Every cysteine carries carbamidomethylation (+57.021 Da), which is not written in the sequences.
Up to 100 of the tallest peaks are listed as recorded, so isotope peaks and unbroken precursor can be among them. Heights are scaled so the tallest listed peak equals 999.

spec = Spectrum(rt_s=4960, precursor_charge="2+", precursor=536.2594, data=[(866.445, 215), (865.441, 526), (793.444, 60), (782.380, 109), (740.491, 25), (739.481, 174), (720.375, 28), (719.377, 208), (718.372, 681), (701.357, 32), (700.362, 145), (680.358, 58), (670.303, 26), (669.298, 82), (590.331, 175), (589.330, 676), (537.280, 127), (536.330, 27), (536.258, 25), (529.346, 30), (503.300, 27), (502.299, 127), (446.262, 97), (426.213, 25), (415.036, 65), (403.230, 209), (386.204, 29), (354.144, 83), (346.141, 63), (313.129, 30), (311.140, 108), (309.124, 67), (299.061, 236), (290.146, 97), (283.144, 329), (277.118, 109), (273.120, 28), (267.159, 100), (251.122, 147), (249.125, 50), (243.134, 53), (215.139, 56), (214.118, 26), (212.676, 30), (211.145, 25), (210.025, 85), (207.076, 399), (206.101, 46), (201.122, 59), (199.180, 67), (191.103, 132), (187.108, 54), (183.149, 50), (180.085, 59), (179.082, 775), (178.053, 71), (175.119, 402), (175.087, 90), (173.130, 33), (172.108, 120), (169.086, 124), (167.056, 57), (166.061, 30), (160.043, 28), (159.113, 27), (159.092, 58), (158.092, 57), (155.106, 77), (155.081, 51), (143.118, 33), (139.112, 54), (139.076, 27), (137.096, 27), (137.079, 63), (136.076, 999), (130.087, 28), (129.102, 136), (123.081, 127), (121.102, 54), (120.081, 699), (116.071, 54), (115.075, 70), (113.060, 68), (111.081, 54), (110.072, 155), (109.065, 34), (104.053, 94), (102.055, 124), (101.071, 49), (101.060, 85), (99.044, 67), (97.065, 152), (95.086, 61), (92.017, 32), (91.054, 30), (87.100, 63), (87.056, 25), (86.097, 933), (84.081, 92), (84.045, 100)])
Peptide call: [Carbamyl]-YFESVLDR, secure, 99%
Modifications: carbamylation on the N-terminus; Elemental formula: C48H70N12O16; Precursor error: +0.9 ppm; Intensity explained: 62%; Bonds covered: 7 of 7; Protein match: Dermatopontin (DPT, Q07507); Species: Homo sapiens; Neutral mass: 1070.504 Da
Marked peaks: 84.045 Imm-E-H2O, 86.097 Imm-L/I, 87.100 Imm-L/I M+1, 102.055 Imm-E, 120.081 Imm-F, 136.076 Imm-Y, 137.079 Imm-Y M+1, 158.092 y1-NH3+, 159.113 internal-SV-CO, 175.119 y1+, 179.082 a1+, 180.085 a1+ M+1, 187.108 internal-SV, 207.076 b1+, 249.125 internal-FE-CO, 273.120 y2-NH3+, 277.118 internal-FE, 290.146 y2+, 354.144 b2+, 386.204 y3-NH3+, 403.230 y3+, 502.299 y4+, 503.300 y4+ M+1, 536.258 precursor++, 589.330 y5+, 590.331 y5+ M+1, 700.362 y6-H2O+, 718.372 y6+, 719.377 y6+ M+1, 720.375 y6+ M+2, 865.441 y7+, 866.445 y7+ M+1

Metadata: The sample analysed here came from Homo sapiens. Sample conditions: material: lung tissue; clinical group: lung adenocarcinoma tumor; method: nanoLC-MS/MS, Q Exactive Plus, data-dependent, label-free. Protein digestion was performed with trypsin. MS2 fragmentation method: HCD.